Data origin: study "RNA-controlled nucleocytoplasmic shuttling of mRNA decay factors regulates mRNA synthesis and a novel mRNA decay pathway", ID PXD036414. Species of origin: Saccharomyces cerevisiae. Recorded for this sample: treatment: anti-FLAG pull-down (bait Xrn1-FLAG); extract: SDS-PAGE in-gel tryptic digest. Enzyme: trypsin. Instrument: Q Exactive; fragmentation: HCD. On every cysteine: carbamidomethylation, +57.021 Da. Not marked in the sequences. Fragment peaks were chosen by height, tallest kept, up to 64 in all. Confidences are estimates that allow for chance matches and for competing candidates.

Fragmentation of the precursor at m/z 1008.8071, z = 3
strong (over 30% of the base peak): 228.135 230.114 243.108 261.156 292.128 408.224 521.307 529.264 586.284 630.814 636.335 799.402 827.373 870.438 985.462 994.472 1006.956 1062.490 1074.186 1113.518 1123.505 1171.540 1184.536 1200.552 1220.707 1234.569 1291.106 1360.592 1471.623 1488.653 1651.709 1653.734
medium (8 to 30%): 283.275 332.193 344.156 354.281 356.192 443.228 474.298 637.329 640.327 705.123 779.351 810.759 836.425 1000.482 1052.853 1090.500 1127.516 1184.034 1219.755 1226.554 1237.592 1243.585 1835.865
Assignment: TQADISNTSATVAIYQCSQDAYDLFNK - near certain, 99%
PTMs: only the fixed ones; Chemical formula: C129H198N34O48S; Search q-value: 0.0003; Precursor neutral mass: 3023.399 Da; Order not shown by the fragments: T1-Q2, A3-I5, S6-T11, V12-I14, N26-K27
Fragment assignments:
| m/z | ion |
|---|---|
| 261.156 | y2 |
| 408.224 | y3 |
| 521.307 | y4 |
| 636.335 | y5 |
| 799.402 | y6 |
| 870.438 | y7 |
| 985.462 | y8 |
| 1113.518 | y9 |
| 1200.552 | y10 |
| 1360.592 | y11 |
| 1488.653 | y12 |
| 1651.709 | y13 |
| 230.114 | b2 |
| 529.264 | b5 |
| 1090.500 | b11 |
| 1471.623 | y12-NH3 |
| 1243.585 | b13-NH3 |
| 292.128 | int YQ |